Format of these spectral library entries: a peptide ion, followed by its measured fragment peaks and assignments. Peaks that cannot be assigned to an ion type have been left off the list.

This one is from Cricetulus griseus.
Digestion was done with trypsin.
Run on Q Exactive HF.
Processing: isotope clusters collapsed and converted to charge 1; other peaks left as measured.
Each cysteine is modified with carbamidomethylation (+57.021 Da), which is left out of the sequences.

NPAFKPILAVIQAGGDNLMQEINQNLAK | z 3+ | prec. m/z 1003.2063
147.11 11 y1
183.15 10 int(PI-CO)
195.08 11 b2-NH3
200.10 6 int(QA)
200.14 10 y2-H2O
211.14 8 int(PI)
212.10 35 b2
218.15 23 y2
228.13 10 int(NL)
230.08 7 int(DN)
242.15 17 int(IQ)
243.11 11 int(NQ)
265.13 8 b3-H2O
266.11 15 b3-NH3
276.17 8 int(FK)
283.14 32 b3
284.20 6 int(LAV)
324.23 11 int(PIL)
331.23 14 y3
357.15 7 int(NQN)
395.27 20 int(PILA)
413.18 14 b4-NH3
430.21 23 b4
444.26 6 int(PAFK)
445.28 33 y4
452.32 5 int(KPIL)
470.23 10 int(INQN)
494.33 20 int(PILAV)
556.31 10 y5-NH3
558.30 10 b5
573.34 13 y5
607.42 8 int(PILAVI)
687.38 69 y6
768.44 6 b7
800.46 34 y7
881.52 15 b8
924.56 9 a9
929.50 38 y8
952.56 95 b9
1023.63 10 a10
1040.53 27 y9-NH3
1051.63 100 b10
1057.56 33 y9
1164.72 22 b11
1188.60 59 y10
1301.68 11 y11
1363.81 9 b13
1644.80 22 y15
1715.84 7 y16
1820.02 8 b18
Assignment confidence: very strong